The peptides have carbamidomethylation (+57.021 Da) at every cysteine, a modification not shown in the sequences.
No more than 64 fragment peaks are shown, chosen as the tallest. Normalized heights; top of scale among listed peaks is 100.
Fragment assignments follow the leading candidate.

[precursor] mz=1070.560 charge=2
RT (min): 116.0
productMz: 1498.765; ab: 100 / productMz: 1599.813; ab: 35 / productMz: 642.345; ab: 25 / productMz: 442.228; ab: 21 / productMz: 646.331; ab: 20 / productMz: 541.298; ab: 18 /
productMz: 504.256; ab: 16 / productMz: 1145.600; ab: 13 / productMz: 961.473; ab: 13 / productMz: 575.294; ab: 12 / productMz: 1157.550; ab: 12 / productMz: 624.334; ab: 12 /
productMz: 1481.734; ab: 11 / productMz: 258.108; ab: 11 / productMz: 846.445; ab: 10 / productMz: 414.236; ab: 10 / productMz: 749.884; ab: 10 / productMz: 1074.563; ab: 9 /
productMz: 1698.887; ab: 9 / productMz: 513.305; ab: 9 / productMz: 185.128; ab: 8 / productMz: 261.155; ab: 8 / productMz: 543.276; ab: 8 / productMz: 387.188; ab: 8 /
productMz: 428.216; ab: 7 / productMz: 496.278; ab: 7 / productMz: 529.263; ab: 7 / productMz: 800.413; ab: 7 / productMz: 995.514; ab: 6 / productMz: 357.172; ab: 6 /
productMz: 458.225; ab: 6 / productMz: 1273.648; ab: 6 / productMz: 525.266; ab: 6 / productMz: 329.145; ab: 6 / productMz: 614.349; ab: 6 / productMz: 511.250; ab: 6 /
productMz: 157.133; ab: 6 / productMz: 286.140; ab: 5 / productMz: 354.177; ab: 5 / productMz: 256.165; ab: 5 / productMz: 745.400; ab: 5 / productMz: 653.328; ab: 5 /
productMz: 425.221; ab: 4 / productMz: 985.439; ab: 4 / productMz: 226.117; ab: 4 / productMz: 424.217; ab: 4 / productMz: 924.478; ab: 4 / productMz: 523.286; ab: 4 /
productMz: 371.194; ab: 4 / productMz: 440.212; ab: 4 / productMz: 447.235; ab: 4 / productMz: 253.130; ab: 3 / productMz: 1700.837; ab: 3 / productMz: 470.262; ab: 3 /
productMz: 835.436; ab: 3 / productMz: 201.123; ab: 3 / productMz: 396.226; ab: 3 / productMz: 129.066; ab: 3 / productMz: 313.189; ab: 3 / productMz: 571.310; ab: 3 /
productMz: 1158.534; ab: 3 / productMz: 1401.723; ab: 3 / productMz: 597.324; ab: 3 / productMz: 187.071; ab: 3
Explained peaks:
* 261.16 = y2 +NK
* 447.24 = y3 +W
* 504.26 = y4 +G
* 575.29 = y5 +A
* 646.33 = y6 +A
* 745.40 = y7 +V
* 846.45 = y8 +T
* 961.47 = y9 +D
* 1074.56 = y10 +L
* 1145.60 = y11 +A
* 1273.65 = y12 +Q
* 1401.72 = y13 +Q
* 1498.77 = y14 +P
* 749.88 = y14(2+)
* 1599.81 = y15 +T
* 800.41 = y15(2+)
* 1698.89 = y16 +V
* 185.13 = b2 +AL
* 256.17 = b3 +A
* 313.19 = b4 +G
* 442.23 = b5 +E
* 541.30 = b6 +V
* 642.35 = b7 +T
* 995.51 = b10 +PQQ
* 529.26 = y10-17(2+)
* 1481.73 = y14-17
* 424.22 = b5-18
* 523.29 = b6-18
* 624.33 = b7-18
* 157.13 = a2
* 414.24 = a5
* 513.31 = a6
* 614.35 = a7
* 129.07 = internal-AG
* 187.07 = internal-GE
* 201.12 = internal-VT
* 226.12 = internal-PQ
* 258.11 = internal-AGE
* 286.14 = internal-GEV
* 354.18 = internal-PQQ
* 371.19 = internal-LAGE
* 387.19 = internal-GEVT
* 428.22 = internal-QALD
* 653.33 = internal-PQQALD
Interpretation: ALAGEVTPQQALDTVAAGWNK (confidence 0.99)
Intensity explained: 83%
Bond coverage: 18 of 20
Measured neutral mass: 2139.105 Da
Stretches of unproven order: A1-L2, N20-K21

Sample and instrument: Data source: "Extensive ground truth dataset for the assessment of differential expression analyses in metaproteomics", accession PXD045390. Digest: trypsin. Instrument used: Orbitrap Exploris 480. Fragmentation used: HCD.